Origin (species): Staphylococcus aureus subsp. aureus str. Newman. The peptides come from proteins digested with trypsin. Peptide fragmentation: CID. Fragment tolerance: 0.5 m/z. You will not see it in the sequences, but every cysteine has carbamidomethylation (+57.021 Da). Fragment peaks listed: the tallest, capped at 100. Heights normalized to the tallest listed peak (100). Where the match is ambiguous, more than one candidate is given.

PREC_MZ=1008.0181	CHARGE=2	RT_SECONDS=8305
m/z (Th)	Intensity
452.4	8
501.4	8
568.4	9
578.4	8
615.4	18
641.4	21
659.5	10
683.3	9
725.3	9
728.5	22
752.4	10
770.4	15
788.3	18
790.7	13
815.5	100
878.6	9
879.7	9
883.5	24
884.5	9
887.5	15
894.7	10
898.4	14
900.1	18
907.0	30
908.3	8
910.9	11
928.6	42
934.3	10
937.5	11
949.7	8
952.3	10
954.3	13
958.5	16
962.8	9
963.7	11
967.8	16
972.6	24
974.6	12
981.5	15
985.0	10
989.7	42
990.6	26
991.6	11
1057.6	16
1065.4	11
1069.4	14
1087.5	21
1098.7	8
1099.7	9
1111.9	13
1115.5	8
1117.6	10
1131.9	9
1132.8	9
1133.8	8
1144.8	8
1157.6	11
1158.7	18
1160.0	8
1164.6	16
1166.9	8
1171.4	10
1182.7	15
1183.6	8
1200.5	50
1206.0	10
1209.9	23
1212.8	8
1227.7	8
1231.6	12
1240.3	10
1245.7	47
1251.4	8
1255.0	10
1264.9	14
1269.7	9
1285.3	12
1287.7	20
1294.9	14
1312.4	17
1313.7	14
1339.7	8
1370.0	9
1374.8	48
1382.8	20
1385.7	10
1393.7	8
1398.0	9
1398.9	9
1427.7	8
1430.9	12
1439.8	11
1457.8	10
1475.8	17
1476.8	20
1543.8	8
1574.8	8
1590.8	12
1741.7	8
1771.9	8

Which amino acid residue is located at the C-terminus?
R (arginine).

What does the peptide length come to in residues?
The peptide is 18 residues long.

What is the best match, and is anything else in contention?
{"DSPLDIESTEISINNLVR": "99%"}

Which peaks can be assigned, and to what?
y7 815.5, b11 1200.5, y12 1374.8, y11 1245.7, y8 928.6, y16 2+ 907.0, y6 728.5, b6 641.4, b10 1087.5, b13-H2O 1382.8, b12 1287.7, y10 1158.7, y5 615.4, b9 958.5, y9 1057.6, b7 770.4, b7-H2O 752.4, y11-H2O 1227.7, y4 501.4

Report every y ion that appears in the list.
y4, y5, y6, y7, y8, y9, y10, y11, y12 and y16.

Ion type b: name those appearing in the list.
b6, b7, b9, b10, b11 and b12.